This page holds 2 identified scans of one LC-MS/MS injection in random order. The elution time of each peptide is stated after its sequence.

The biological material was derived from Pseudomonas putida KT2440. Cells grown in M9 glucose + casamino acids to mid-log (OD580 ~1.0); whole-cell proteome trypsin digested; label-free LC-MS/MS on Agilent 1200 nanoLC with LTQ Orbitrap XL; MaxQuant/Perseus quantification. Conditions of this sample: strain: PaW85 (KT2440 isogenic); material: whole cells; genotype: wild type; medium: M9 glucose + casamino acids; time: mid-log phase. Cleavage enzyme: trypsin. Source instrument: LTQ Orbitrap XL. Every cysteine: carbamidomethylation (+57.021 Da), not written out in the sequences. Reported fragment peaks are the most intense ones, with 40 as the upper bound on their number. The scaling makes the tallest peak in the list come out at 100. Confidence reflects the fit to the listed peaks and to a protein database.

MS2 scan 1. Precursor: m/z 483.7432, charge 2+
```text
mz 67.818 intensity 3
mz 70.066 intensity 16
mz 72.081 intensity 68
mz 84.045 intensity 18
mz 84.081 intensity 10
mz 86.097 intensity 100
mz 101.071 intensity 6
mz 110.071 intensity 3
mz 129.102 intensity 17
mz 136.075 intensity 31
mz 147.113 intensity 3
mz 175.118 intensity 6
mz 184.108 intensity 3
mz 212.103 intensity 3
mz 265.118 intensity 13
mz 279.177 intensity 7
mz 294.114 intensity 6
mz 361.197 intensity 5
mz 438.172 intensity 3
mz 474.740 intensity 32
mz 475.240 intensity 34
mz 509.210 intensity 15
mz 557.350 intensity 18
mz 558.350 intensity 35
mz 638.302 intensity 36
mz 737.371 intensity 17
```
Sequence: QTVYNWR
Confidence in the match: near certain
Lower-ranked matches: none close
Identified fragments:
| m/z | ion |
|---|---|
| 72.081 | Imm-V |
| 84.045 | Imm-Q-NH3 |
| 101.071 | a1 |
| 136.075 | Imm-Y |
| 175.118 | y1 |
| 212.103 | b2-H2O |
| 361.197 | y2 |
| 474.740 | precursor-H2O(2+) |
| 475.240 | y3 |
| 638.302 | y4 |
| 737.371 | y5 |
RT: 90.0 min

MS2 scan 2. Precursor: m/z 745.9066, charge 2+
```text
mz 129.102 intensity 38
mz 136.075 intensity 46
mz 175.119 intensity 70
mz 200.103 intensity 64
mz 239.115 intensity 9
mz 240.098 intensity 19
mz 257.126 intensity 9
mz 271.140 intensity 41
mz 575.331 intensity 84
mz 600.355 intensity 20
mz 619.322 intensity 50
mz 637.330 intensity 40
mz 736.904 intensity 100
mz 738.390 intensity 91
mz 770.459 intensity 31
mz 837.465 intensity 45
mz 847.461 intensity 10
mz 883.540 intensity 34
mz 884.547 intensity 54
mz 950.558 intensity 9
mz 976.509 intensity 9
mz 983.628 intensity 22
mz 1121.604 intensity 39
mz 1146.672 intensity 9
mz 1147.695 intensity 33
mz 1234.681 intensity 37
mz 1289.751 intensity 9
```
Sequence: QQLGNLVYPGFVR
Confidence in the match: near certain
Lower-ranked matches: none close
Identified fragments:
| m/z | ion |
|---|---|
| 136.075 | Imm-Y |
| 175.119 | y1 |
| 239.115 | b2-H2O |
| 240.098 | b2-NH3 |
| 257.126 | b2 |
| 575.331 | y5 |
| 637.330 | b6-NH3 |
| 736.904 | precursor-H2O(2+) |
| 738.390 | y6 |
| 837.465 | y7 |
| 950.558 | y8 |
| 1121.604 | y10 |
| 1234.681 | y11 |
RT: 170.0 min